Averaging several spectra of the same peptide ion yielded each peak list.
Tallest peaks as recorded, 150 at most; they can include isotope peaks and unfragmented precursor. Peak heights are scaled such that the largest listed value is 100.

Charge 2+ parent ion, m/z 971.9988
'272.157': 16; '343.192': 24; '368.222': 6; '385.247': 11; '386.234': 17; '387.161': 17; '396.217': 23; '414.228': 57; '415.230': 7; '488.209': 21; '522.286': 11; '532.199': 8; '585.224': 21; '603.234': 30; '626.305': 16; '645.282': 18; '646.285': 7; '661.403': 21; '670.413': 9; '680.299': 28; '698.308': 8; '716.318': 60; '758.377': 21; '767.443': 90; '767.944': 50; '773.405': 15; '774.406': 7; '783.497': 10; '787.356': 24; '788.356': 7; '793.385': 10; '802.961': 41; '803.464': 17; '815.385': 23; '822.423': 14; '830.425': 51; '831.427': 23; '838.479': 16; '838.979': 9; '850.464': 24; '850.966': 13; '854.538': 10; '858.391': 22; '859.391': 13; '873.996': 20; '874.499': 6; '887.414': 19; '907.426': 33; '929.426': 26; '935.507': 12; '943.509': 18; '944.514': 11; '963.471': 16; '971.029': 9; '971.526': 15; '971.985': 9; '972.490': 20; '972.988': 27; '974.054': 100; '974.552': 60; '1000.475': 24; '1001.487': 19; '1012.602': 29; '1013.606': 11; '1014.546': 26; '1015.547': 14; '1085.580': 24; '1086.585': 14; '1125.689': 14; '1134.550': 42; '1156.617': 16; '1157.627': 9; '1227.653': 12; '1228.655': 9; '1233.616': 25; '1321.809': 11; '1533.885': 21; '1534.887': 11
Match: EMAAELAAAAALGADVAELR
Confidence in the match: 85%
Mods: none; Monoisotopic mass: 1941.9830 Da; Explained intensity: 31%; Stretches of unproven order: E1-E5, A14-R20
Assigned peaks:
532.20: b5
645.28: b6
646.29: b6 isotope
698.31: b7-H2O
716.32: b7
773.41: y7
774.41: y7 isotope
787.36: b8
788.36: b8 isotope
830.43: y8
831.43: y8 isotope
858.39: b9
859.39: b9 isotope
929.43: b10
943.51: y9
944.51: y9 isotope
963.47: p-NH3^2+
971.99: p^2+
972.49: p^2+ isotope
972.99: p^2+ 2nd isotope
1014.55: y10
1015.55: y10 isotope
1085.58: y11
1086.59: y11 isotope
1156.62: y12
1157.63: y12 isotope
1227.65: y13
1228.66: y13 isotope

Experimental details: The analysed material came from Zea mays. Peptides were fragmented with CID.